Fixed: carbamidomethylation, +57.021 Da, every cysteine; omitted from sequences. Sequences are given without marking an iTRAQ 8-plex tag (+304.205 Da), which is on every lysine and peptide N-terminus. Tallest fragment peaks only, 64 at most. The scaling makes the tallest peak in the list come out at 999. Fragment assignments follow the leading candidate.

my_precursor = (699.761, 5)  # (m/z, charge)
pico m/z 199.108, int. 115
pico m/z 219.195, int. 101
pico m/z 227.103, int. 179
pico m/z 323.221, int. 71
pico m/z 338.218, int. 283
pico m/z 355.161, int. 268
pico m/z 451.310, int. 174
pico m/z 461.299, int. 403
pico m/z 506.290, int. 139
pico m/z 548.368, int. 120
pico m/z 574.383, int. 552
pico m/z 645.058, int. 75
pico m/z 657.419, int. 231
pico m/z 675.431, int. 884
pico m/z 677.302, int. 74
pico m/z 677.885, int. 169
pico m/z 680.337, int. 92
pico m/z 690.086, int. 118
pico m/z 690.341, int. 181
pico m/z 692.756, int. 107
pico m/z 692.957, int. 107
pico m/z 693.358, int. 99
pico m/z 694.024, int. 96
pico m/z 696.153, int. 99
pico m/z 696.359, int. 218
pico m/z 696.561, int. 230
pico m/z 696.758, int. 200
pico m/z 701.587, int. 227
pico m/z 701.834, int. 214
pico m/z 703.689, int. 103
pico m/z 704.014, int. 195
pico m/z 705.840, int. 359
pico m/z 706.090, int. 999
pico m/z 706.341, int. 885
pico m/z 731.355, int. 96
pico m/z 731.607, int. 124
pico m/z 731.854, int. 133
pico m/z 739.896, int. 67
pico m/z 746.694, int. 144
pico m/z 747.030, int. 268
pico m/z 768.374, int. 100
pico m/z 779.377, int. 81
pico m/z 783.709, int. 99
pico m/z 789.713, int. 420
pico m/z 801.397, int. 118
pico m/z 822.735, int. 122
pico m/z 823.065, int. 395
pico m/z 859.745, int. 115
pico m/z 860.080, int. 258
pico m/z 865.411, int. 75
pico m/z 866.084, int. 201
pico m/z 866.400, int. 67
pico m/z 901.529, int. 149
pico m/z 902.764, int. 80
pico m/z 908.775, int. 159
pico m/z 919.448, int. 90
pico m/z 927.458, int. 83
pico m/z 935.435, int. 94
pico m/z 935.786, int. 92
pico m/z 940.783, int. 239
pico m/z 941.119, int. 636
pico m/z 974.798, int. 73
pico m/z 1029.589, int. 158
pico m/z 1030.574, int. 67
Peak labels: 779.38 = y6; 703.69 = y15^3+; 746.69 = y16^3+ +E; 789.71 = y17^3+ +E; 822.74 = y18^3+ +V; 865.41 = y19^3+ +Q; 940.78 = y21^3+ +PE; 461.30 = b2 +GV; 574.38 = b3 +L; 675.43 = b4 +T; 901.53 = b6 +PE; 1029.59 = b7 +Q; 657.42 = b4-H2O; 696.15 = parent-H2O^5+; 696.36 = parent-NH3^5+; 355.16 = PEQ internal; 696.56 = parent-NH3^5+ 13C; 696.76 = parent-NH3^5+ 13C2; 747.03 = y16^3+ 13C; 941.12 = y21^3+ 13C
Putative peptide: GVLTPEQVEEANAM(ox)IDKHESEM(ox)IQR
Confidence: highly likely
Modified residues: oxidation on M14 and oxidation on M22
Molecular formula: C133[13C]14H244N40[15N]2O51S2
Theoretical neutral mass: 3493.7642 Da
From protein: Phytanoyl-CoA dioxygenase (PTTT1_LOCUS25086, A0A8J9X4C8)

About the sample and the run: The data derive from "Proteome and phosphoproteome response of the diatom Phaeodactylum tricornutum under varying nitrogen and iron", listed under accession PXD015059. Sample from Phaeodactylum tricornutum. Conditions of this sample: material: cells. The peptides result from digestion with trypsin. The data come from LTQ Orbitrap Velos.